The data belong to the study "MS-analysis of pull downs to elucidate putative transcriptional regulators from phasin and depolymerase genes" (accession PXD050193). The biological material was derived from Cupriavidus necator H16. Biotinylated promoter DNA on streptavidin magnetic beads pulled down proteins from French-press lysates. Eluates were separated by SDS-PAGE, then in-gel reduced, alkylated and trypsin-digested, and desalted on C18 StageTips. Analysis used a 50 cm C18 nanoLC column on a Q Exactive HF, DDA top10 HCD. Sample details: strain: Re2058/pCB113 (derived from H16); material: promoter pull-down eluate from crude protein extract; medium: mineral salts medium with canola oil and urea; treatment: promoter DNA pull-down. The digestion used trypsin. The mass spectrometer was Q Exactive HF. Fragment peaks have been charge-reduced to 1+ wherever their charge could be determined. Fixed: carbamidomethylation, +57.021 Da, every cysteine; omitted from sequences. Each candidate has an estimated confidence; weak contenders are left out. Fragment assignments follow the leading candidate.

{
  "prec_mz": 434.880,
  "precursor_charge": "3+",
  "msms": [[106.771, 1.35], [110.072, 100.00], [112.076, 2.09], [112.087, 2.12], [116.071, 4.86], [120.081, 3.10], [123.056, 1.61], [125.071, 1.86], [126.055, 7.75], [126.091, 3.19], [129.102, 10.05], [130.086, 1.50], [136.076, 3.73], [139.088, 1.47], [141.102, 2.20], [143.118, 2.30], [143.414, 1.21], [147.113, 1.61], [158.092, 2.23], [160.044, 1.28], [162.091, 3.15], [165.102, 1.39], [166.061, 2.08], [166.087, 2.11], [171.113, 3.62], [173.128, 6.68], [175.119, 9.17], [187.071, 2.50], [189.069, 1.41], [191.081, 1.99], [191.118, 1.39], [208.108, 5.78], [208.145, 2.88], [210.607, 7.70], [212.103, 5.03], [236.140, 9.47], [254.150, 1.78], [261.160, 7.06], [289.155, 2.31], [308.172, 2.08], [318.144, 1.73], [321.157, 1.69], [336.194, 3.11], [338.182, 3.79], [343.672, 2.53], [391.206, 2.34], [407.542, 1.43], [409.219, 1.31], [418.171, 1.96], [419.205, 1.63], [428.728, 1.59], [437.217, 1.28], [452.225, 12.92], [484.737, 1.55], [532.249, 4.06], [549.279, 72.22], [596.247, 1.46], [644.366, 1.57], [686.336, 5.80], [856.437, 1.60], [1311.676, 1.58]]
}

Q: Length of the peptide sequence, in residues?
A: Length: 10 residues.

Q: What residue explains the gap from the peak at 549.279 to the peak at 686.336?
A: Taking the difference yields 137.057, in agreement with histidine (H), residue mass 137.059.

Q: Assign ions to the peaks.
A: 175.119 = y1; 338.182 = y2; 452.225 = y3; 549.279 = y4; 686.336 = y5; 343.672 = y5(2+); 856.437 = y7; 428.728 = y7(2+); 318.144 = b2; 158.092 = y1-NH3; 321.157 = y2-NH3; 532.249 = y4-NH3; 484.737 = y8-NH3(2+); 254.150 = b2-CH4SO; 143.118 = internal GI-CO; 171.113 = internal GI; 187.071 = internal EG; 212.103 = internal PN; 308.172 = internal GIH; 437.217 = internal EGIH; 110.072 = Imm-H; 112.087 = Imm-R-NH3; 136.076 = Imm-Y

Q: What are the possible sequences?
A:
1) [Acetyl]-M[Oxidation]KEGIHPNYR [probable]
2) M[Oxidation]K[Acetyl]EGIHPNYR [unlikely]
The site of the modification is ambiguous.

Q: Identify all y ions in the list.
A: y1, y2, y3, y4, y5 and y7.

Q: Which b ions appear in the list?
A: b2.